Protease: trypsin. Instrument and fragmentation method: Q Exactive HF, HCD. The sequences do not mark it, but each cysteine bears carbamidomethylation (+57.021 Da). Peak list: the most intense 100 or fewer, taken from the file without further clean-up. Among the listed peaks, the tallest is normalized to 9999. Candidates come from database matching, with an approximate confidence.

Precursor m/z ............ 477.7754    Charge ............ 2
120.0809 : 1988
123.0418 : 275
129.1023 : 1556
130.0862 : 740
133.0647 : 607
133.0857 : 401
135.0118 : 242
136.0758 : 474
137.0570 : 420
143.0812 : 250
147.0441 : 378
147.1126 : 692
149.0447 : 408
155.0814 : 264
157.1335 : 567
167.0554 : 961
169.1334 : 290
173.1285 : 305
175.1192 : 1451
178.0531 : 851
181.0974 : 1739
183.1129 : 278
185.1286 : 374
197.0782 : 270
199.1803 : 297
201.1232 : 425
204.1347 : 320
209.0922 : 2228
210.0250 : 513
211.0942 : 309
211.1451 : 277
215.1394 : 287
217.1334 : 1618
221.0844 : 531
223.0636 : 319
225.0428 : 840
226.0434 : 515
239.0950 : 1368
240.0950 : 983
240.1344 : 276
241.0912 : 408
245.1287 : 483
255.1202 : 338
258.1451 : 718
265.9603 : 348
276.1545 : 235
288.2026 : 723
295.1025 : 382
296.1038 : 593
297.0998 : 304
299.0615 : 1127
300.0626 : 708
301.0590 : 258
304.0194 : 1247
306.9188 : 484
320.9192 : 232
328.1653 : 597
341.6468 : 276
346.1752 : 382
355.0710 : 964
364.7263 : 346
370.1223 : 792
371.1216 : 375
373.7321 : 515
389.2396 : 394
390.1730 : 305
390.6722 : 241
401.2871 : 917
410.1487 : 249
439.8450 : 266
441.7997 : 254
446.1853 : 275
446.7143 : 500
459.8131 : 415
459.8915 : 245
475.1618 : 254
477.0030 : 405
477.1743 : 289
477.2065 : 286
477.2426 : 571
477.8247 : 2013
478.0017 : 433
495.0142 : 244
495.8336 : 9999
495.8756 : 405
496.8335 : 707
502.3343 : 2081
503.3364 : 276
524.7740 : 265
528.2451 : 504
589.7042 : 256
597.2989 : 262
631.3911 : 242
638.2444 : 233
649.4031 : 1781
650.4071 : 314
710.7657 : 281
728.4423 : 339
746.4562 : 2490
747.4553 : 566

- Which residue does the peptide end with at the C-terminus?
  It is arginine (R).

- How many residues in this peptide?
  Residue count: 8.

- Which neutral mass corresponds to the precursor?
  953.536 Da = 2 × (m/z − 1.00728).

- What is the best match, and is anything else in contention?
  * (pyro)-QPPFTLIR | 0.99

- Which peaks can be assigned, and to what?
  120.0809 → immonium F
175.1192 → y(1)
181.0974 → a(2)
209.0922 → b(2)
288.2026 → y(2)
328.1653 → int(PFT-H2O)
346.1752 → int(PFT)
364.7263 → y(6)-H2O++
373.7321 → y(6)++
401.2871 → y(3)
502.3343 → y(4)
503.3364 → y(4) isotope
631.3911 → y(5)-H2O
649.4031 → y(5)
650.4071 → y(5) isotope
728.4423 → y(6)-H2O
746.4562 → y(6)
747.4553 → y(6) isotope